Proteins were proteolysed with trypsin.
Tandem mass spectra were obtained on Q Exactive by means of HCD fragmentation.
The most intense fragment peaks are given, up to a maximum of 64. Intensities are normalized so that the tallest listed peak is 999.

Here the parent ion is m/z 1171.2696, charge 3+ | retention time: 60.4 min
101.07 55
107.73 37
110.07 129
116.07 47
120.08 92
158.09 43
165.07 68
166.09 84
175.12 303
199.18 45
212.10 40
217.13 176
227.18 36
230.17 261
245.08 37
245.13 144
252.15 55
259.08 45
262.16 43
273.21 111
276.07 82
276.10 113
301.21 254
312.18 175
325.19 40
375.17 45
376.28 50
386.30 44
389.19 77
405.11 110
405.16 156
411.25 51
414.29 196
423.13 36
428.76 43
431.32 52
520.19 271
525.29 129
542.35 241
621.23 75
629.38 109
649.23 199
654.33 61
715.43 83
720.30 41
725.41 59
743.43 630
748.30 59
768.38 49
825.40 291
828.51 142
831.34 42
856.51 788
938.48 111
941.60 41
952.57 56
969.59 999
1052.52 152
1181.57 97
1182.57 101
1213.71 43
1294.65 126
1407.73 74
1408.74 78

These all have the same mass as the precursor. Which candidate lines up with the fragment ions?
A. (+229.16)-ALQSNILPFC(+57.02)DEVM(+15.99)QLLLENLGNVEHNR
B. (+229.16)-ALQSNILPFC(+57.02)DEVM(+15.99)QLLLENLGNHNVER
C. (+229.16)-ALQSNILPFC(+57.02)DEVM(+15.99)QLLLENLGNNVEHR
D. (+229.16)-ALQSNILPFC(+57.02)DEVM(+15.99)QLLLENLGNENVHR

Chosen: D ((+229.16)-ALQSNILPFC(+57.02)DEVM(+15.99)QLLLENLGNENVHR). Ion types: b and y; matched: 17 for A, 17 for B, 18 for C and 20 for D.

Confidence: 0.99
Interpreted peaks: 175.12 [y1 +R]; 312.18 [y2 +H]; 411.25 [y3 +V]; 525.29 [y4 +N]; 654.33 [y5 +E]; 768.38 [y6 +N]; 825.40 [y7 +G]; 938.48 [y8 +L]; 1052.52 [y9 +N]; 1181.57 [y10 +E]; 1294.65 [y11 +L]; 1407.73 [y12 +L]; 301.21 [b1 +(+229.16)-A]; 414.29 [b2 +L]; 542.35 [b3 +Q]; 629.38 [b4 +S]; 743.43 [b5 +N]; 856.51 [b6 +I]; 969.59 [b7 +L]; 1213.71 [b9 +PF]; 158.09 [y1-NH3]; 725.41 [b5-H2O]; 952.57 [b7-NH3]; 273.21 [a1]; 386.30 [a2]; 715.43 [a5]; 828.51 [a6]; 941.60 [a7]; 199.18 [internal IL-CO]; 217.13 [internal PF-CO]; 227.18 [internal IL]; 245.08 [internal DE]; 245.13 [internal PF]; 276.07 [internal C(+57.02)D]; 276.10 [internal M(+15.99)Q]; 375.17 [internal VM(+15.99)Q]; 389.19 [internal M(+15.99)QL]; 405.11 [internal C(+57.02)DE]; 405.16 [internal PFC(+57.02)]; 423.13 [internal FC(+57.02)D]; 520.19 [internal PFC(+57.02)D]; 649.23 [internal PFC(+57.02)DE]; 748.30 [internal PFC(+57.02)DEV]; 101.07 [imm(Q)]; 110.07 [imm(H)]; 120.08 [imm(F)]; 230.17 [tag ion]; 1182.57 [y10 isotope]; 1408.74 [y12 isotope]